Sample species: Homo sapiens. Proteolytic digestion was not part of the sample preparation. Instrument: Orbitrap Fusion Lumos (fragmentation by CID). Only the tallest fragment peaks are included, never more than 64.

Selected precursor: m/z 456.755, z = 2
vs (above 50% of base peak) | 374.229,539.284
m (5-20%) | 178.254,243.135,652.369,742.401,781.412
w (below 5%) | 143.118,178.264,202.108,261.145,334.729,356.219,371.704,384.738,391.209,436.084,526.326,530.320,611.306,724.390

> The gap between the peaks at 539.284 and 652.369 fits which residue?
They sit 113.085 apart, and that matches leucine or isoleucine (L/I) (residue mass 113.084).

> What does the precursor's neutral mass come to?
The calculation (m/z − 1.00728) × 2 returns 911.495 Da.

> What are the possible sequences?
GIPDGVLEL
Probability: 99%

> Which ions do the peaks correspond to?
261.145 (y2), 374.229 (y3), 530.320 (y5), 742.401 (y7), 539.284 (b6), 652.369 (b7), 781.412 (b8), 243.135 (y2-H2O), 356.219 (y3-H2O), 724.390 (y7-H2O), 143.118 (a2), 611.306 (internal PDGVLE)